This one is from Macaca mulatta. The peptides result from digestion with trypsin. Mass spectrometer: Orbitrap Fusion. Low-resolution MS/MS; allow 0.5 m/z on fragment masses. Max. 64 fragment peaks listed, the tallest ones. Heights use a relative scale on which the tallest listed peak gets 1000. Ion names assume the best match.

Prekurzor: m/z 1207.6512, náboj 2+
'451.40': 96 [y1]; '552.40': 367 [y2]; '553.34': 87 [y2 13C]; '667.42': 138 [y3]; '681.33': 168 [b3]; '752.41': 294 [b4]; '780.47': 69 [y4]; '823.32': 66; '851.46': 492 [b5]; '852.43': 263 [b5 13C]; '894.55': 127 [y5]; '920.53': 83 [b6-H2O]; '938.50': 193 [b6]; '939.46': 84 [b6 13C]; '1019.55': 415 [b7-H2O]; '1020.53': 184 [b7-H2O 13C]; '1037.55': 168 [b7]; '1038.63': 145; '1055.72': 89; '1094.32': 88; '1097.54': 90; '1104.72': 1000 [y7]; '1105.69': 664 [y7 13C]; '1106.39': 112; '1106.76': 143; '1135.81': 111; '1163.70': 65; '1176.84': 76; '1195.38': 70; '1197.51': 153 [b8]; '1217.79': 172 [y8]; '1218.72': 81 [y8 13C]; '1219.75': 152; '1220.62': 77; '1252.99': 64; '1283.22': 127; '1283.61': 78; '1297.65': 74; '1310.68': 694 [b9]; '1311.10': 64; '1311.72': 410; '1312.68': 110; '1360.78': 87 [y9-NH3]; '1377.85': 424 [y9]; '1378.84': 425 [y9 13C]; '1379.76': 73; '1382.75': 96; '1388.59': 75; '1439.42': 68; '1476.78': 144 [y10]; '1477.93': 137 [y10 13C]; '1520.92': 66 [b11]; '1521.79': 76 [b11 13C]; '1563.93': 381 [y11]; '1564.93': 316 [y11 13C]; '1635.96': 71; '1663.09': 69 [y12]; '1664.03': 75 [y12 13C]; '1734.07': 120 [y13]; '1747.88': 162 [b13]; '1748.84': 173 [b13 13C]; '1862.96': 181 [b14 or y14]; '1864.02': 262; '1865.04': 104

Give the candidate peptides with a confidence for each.
(tmtpro)-SC(cam)EAVSVC(cam)LPLNLDTK(tmtpro)
Reliability: 99%

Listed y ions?
y1, y2, y3, y4, y5, y7, y8, y9, y10, y11, y12 and y13.

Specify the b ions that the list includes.
b3, b4, b5, b6, b7, b8, b9, b11 and b13.